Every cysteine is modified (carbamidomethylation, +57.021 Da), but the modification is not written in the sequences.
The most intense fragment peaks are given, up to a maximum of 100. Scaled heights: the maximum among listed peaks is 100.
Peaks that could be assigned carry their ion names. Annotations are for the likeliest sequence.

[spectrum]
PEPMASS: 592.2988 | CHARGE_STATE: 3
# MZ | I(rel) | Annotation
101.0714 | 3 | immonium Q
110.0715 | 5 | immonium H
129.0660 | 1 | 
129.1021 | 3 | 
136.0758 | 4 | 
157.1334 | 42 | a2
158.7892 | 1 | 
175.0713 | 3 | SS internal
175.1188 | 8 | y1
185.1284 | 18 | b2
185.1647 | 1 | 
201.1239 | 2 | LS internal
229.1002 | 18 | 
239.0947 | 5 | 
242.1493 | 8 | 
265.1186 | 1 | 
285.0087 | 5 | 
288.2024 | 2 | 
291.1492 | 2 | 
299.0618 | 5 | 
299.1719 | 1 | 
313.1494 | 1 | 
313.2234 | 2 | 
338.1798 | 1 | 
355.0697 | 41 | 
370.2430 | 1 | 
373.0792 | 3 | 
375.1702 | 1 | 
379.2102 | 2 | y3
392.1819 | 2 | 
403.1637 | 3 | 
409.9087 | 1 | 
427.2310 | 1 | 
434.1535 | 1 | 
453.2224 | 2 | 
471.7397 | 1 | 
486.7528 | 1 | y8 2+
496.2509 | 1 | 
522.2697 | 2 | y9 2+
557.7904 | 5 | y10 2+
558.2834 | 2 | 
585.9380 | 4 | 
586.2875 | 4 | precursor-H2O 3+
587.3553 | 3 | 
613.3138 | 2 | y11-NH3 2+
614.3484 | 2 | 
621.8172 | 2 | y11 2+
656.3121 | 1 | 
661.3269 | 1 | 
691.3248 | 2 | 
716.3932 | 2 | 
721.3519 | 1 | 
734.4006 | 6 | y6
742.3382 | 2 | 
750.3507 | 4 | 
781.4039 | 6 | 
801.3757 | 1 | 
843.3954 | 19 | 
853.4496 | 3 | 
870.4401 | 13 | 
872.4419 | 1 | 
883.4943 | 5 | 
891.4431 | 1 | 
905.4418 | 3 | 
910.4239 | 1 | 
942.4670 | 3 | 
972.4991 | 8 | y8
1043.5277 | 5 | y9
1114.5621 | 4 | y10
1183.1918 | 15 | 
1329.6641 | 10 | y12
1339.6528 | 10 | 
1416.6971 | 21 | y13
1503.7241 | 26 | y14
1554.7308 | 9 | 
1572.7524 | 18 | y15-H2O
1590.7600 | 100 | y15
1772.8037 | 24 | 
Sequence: ALSSSSQAATHQNLGFR (99%)
Monoisotopic mass: 1773.8758 Da; Bond coverage: 11 of 16; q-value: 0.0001; Neutral mass: 1773.875 Da

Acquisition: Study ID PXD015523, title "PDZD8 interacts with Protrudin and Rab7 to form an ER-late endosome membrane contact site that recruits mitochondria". The sample was prepared from Homo sapiens. Experimental condition: strain: HCT116; material: cells; treatment: DSP crosslinking; extract: immunoprecipitation, on-bead tryptic digest. Proteolytic enzyme: trypsin. The spectra were recorded on Q Exactive Plus. The software merged each recognised isotope cluster into one peak at charge 1.